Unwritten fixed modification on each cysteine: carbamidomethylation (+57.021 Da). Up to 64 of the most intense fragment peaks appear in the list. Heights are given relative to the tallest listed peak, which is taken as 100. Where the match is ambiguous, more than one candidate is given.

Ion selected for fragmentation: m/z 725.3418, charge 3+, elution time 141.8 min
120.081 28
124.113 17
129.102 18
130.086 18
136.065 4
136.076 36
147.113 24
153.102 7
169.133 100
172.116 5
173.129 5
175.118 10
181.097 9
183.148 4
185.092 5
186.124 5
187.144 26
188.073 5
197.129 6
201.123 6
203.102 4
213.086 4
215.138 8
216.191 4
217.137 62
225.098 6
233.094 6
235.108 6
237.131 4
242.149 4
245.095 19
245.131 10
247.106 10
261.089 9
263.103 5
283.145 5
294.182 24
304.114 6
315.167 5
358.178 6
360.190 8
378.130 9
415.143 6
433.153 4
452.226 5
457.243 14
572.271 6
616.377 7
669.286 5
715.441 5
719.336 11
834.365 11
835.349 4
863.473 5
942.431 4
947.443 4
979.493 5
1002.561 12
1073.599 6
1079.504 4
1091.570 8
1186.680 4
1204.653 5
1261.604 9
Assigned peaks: 147.113 y1 +K | 294.182 y2 +F | 457.243 y3 +Y | 572.271 y4 +D | 719.336 y5 +F | 834.365 y6 +D | 947.443 y7 +I | 1261.604 y10 +SNL | 245.131 b2 +IM | 129.102 y1-H2O | 130.086 y1-NH3 | 217.137 a2 | 304.114 int(TSD) | 315.167 int(SNL) | 378.130 int(DFD) | 433.153 int(ETSD) | 452.226 int(HSNL) | 120.081 F immonium | 136.076 Y immonium
Candidate sequences:
1. IMETSDVHSNLIDFDYFK (confidence 0.99)
Monoisotopic mass: 2173.0038 Da; Precursor mass error: -0.1 ppm; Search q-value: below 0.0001; Source protein: 2',3'-cyclic-nucleotide 2'-phosphodiesterase/3'-nucleotidase (cpdB, B4F2Y1); Residues the ladder does not order: I1-M2, E3-H8, S9-L11

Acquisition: Species listed for the study: Candida albicans and Proteus mirabilis HI4320. Sample conditions: strain: HI4320; medium: KBM cell culture medium; treatment: none (unconditioned medium); time: 5 h. Digestion was done with trypsin. Analysis was carried out on Q Exactive HF.